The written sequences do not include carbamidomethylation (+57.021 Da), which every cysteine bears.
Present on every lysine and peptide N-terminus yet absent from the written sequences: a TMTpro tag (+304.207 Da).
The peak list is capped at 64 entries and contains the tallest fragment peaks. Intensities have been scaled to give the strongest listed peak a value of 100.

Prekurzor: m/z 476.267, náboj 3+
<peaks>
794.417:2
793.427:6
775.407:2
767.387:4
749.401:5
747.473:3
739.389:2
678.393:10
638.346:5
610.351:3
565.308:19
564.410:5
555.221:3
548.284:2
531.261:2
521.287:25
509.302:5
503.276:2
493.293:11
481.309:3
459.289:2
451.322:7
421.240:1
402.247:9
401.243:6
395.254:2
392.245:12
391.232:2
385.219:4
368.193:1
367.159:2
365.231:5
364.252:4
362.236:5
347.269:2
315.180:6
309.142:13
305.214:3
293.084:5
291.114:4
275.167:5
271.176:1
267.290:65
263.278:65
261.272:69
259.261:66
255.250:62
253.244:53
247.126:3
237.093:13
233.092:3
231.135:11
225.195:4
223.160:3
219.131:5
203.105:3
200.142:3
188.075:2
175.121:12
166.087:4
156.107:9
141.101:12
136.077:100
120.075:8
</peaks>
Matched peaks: 175.12 y1 +R, 402.25 y3 +NI, 565.31 y4 +Y, 678.39 y5 +L, 793.43 y6 +D, 392.25 b1 +S, 521.29 b2 +E, 749.40 b4 +ID, 271.18 y2-NH3, 385.22 y3-NH3, 548.28 y4-NH3, 775.41 y6-H2O, 503.28 b2-H2O, 364.25 a1, 493.29 a2, 136.08 immonium Y, 305.21 whole tag
Proposed sequence: SEIDLYNIR (0.99)
Mods: only the fixed ones; Matched intensity: 28%; Cleavages seen: 7 of 8; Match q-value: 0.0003; Order not fixed by the main ion series: N7-I8

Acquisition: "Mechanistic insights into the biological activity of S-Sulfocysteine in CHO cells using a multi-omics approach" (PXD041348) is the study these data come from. Sample from Cricetulus griseus. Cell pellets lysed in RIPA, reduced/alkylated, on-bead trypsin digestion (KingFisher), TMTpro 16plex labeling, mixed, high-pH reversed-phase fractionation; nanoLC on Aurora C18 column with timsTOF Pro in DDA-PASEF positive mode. Sample conditions: run type: fraction series; strain: CHO-K1 GS; material: cells; extract: tryptic peptides, high pH reversed-phase fraction; fraction: fraction 2. The proteins had been digested by trypsin. Measurements were performed with timsTOF Pro as the instrument.